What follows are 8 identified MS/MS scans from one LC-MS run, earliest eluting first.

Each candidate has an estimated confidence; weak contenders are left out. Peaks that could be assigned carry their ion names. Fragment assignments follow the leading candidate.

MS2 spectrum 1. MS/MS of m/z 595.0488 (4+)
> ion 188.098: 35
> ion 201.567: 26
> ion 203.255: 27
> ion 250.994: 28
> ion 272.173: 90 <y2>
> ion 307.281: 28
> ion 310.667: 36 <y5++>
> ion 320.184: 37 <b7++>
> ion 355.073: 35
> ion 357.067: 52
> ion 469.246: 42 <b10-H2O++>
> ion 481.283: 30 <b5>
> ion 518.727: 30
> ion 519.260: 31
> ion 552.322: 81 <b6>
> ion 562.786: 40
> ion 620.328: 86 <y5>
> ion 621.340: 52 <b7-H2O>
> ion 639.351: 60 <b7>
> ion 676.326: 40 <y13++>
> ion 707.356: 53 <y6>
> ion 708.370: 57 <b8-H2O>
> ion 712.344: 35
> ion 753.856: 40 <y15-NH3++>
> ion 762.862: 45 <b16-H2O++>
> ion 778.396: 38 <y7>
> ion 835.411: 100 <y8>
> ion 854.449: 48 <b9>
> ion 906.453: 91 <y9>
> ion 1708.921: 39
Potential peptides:
1. AGRPVASSQTATDTQAGASPNHPR 90%
Molecular formula: C96H157N35O36; Calculated mass: 2376.1530 Da; Cleavages seen: 11 of 23; Order not fixed by the main ion series: A1-V5, S8-Q9, T10-A11, T12-Q15, P20-H22, P23-R24

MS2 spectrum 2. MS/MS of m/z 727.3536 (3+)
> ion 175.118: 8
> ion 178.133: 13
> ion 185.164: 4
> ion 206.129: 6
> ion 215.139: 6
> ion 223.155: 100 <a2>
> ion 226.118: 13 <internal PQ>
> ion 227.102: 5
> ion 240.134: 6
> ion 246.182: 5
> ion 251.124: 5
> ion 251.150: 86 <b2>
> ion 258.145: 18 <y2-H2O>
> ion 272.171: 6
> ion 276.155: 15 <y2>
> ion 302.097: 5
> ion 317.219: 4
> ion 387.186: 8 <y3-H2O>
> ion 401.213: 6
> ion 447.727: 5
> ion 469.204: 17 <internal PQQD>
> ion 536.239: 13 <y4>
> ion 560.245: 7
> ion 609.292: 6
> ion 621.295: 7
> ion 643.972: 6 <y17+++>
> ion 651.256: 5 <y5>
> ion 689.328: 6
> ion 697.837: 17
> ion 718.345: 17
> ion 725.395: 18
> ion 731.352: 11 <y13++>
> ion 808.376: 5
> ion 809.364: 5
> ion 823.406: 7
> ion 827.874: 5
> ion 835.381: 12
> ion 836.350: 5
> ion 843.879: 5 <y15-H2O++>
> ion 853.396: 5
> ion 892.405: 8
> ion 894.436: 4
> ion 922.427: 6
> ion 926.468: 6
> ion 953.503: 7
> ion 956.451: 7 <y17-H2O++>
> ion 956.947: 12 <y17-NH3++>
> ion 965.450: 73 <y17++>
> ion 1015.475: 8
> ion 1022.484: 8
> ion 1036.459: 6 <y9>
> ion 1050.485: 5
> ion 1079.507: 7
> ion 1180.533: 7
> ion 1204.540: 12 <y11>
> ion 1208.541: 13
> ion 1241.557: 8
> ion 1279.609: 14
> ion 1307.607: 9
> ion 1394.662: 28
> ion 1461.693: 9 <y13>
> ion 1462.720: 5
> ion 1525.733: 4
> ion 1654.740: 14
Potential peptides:
1. HLPQQDTRPAGQSLDMEEK 90%
Molecular formula: C90H146N28O33S; Calculated mass: 2179.0328 Da; Cleavages seen: 7 of 18; Order not fixed by the main ion series: H1-L2, P3-D6, T7-R8, P9-A10, G11-L14, M16-E17, E18-K19

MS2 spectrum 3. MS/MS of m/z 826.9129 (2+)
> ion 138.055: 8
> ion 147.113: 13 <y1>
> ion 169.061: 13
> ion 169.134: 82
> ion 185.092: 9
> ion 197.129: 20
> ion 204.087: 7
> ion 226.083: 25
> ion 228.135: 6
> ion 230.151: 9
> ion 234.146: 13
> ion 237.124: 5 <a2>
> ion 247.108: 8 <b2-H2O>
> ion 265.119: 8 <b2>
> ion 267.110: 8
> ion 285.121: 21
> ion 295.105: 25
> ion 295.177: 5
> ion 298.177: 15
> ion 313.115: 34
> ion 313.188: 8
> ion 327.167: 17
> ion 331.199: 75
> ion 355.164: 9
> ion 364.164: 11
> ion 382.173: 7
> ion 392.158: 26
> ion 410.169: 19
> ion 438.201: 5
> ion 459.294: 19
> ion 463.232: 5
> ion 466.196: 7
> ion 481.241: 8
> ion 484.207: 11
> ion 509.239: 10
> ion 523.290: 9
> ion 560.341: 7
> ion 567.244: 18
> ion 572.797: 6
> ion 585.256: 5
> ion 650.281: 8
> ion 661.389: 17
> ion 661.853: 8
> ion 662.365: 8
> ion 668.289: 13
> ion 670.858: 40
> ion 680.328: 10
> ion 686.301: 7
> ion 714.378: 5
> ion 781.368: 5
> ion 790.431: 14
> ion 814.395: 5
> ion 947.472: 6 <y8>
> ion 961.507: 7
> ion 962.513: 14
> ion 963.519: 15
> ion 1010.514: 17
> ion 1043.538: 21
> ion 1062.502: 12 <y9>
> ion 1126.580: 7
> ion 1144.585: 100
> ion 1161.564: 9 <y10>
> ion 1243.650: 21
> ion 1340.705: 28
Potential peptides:
1. YTVQVDAEEKEDVK 90%
Molecular formula: C71H113N17O28; Calculated mass: 1651.7941 Da; Cleavages seen: 5 of 13; Order not fixed by the main ion series: Y1-T2, V3-Q4, A7-V13

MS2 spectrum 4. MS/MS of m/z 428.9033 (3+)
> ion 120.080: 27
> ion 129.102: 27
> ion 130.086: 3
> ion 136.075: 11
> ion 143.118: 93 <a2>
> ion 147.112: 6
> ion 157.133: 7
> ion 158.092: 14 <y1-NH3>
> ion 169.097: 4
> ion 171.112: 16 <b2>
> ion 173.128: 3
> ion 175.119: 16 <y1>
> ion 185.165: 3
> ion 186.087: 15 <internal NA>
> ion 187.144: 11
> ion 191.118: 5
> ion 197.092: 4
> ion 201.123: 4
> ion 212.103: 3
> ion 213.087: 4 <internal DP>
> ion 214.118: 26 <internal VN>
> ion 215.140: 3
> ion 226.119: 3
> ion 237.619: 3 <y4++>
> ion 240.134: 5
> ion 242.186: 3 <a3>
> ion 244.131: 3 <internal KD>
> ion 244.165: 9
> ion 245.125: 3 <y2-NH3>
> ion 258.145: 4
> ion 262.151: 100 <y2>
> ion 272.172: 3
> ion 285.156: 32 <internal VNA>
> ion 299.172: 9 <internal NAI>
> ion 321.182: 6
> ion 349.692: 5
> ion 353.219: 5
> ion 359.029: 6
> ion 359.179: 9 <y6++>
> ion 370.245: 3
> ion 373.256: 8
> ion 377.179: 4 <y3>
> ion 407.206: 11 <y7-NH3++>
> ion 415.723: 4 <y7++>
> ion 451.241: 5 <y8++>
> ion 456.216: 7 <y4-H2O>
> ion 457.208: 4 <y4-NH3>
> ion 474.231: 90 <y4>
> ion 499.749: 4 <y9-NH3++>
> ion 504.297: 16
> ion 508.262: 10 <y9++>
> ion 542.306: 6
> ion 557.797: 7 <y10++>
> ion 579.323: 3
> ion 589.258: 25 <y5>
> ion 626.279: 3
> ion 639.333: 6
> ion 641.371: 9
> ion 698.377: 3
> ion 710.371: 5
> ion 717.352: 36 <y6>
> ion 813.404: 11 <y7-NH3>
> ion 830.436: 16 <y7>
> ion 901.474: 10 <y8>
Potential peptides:
1. GIVNAIKDPDSR 99%
Molecular formula: C54H93N17O19; Calculated mass: 1283.6834 Da; Cleavages seen: 10 of 11; Order not fixed by the main ion series: G1-I2

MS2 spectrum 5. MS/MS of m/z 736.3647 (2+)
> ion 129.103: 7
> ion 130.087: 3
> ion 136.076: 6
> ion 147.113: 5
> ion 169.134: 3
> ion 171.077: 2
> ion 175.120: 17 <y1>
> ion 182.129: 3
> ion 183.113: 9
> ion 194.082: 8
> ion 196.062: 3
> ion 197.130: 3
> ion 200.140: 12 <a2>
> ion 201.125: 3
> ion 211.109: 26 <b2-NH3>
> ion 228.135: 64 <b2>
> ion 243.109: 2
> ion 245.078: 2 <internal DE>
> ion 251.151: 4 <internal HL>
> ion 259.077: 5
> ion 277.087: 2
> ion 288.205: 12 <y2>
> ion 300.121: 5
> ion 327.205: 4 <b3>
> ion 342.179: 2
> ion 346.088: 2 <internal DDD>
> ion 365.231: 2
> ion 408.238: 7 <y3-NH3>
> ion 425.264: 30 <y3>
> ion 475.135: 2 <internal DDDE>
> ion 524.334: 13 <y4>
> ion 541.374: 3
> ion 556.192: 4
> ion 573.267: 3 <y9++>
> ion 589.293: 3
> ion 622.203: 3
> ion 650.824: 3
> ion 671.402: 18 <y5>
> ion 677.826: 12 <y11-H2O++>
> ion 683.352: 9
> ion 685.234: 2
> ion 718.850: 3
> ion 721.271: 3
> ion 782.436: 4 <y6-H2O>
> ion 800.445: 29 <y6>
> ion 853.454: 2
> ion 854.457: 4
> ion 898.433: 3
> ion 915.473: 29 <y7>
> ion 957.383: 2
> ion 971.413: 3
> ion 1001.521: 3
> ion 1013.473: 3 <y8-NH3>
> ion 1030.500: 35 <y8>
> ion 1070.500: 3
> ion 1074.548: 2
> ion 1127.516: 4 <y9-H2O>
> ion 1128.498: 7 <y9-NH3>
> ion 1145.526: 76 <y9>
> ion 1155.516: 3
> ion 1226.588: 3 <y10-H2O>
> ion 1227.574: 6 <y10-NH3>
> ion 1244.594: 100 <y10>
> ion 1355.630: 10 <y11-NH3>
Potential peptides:
1. VQVDDDEFVHLR 99%
Molecular formula: C64H98N18O22; Calculated mass: 1470.7103 Da; Cleavages seen: 10 of 11; Order not fixed by the main ion series: V1-Q2

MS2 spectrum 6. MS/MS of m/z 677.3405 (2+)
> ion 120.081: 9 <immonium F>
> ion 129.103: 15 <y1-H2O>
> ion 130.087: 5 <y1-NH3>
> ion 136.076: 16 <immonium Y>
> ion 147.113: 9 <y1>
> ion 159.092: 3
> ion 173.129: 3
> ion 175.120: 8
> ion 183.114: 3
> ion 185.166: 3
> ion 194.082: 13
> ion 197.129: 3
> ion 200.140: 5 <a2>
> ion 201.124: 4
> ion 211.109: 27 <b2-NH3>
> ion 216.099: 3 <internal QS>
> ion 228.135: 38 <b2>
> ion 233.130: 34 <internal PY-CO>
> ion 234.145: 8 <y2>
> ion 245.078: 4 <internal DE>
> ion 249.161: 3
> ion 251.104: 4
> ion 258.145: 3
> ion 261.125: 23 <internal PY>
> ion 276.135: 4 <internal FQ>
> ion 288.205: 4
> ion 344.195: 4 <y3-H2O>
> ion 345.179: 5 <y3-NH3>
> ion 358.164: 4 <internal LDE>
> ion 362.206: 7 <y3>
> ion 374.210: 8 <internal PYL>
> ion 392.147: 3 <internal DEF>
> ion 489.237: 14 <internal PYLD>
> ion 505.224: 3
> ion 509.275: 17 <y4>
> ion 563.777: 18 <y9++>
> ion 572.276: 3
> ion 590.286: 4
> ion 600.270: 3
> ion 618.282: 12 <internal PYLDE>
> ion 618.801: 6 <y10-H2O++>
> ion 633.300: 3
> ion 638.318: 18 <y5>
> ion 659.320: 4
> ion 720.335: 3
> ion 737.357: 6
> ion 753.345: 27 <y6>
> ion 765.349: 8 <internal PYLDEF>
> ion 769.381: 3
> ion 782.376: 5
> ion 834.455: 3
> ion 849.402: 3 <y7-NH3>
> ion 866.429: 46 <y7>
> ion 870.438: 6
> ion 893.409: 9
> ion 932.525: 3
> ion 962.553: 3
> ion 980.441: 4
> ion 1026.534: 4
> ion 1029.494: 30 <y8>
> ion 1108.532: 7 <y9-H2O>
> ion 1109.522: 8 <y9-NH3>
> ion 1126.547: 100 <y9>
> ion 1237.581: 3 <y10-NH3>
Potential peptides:
1. VQPYLDEFQSK 99%
Molecular formula: C62H92N14O20; Calculated mass: 1352.6612 Da; Cleavages seen: 9 of 10; Order not fixed by the main ion series: V1-Q2

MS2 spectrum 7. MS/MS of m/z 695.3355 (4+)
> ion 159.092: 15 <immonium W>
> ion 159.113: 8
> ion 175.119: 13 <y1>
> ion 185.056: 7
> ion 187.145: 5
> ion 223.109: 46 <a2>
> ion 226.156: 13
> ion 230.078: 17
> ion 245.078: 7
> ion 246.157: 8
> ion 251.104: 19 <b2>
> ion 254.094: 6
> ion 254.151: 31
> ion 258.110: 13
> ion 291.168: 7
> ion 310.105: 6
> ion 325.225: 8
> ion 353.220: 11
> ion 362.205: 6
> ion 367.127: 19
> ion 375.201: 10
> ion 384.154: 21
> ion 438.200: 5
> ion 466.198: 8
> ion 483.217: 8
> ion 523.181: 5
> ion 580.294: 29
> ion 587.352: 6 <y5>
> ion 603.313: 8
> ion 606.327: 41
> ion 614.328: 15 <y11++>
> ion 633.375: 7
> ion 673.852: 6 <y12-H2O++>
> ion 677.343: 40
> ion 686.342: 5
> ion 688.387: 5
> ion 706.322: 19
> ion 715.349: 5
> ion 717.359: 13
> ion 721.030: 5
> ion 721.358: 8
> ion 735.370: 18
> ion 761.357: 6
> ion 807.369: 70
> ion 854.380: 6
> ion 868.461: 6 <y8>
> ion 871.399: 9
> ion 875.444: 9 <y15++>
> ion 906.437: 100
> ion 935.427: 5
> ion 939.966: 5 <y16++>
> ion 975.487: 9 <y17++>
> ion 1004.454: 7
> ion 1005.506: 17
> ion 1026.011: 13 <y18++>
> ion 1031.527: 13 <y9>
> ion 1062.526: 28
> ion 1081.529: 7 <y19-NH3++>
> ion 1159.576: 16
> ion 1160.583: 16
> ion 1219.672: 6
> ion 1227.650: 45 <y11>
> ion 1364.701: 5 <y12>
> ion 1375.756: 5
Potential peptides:
1. SYYSVQTAEWQAHPVYGSHTTLPR 90%
Molecular formula: C126H180N34O38; Calculated mass: 2777.3198 Da; Cleavages seen: 11 of 23; Order not fixed by the main ion series: S1-Y2, Y3-Q6, W10-A12, P14-V15, G17-H19, T20-P23

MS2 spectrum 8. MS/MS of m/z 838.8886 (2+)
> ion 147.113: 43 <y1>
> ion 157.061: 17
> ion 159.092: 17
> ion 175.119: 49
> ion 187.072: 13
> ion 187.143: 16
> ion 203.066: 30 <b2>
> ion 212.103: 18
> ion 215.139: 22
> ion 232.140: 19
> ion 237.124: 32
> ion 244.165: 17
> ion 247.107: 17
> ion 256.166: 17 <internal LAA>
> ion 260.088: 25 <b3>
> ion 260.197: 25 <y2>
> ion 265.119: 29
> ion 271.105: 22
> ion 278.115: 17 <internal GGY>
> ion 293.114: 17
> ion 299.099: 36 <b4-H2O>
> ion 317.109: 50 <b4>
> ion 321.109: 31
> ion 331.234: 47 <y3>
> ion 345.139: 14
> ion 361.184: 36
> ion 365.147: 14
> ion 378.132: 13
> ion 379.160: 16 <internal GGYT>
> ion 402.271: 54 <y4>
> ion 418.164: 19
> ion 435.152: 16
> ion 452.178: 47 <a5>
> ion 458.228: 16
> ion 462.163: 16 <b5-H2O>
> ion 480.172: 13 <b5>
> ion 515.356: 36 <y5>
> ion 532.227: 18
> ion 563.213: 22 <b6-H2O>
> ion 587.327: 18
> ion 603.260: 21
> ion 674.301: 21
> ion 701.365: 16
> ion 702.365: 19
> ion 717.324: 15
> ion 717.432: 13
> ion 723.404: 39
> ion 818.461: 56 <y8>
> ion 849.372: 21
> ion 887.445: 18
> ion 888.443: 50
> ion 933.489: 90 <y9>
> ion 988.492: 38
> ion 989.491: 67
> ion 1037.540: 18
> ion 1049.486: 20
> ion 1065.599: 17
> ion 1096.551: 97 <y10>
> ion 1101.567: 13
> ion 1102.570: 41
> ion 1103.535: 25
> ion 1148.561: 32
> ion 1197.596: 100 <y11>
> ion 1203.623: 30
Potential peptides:
1. SDGGYTYDTSDLAALK 99%
Molecular formula: C72H109N17O29; Calculated mass: 1675.7577 Da; Cleavages seen: 12 of 15; Order not fixed by the main ion series: S1-D2, T9-D11

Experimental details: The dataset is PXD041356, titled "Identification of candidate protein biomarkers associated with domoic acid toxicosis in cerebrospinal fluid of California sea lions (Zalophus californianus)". The sample originates from Zalophus californianus. Post-mortem CSF (100 µg protein) lysed in SDS/TEAB, reduced with DTT, alkylated with chloroacetamide, S-Trap trypsin digestion, C18 cleanup; nano-LC C18 65 min gradient on Orbitrap Fusion Lumos, positive mode, DDA with HCD. The sample: material: cerebrospinal fluid; setting: stranded animals in rehabilitation, collected post-mortem. Proteins were subjected to digestion with trypsin. Run on Orbitrap Fusion Lumos.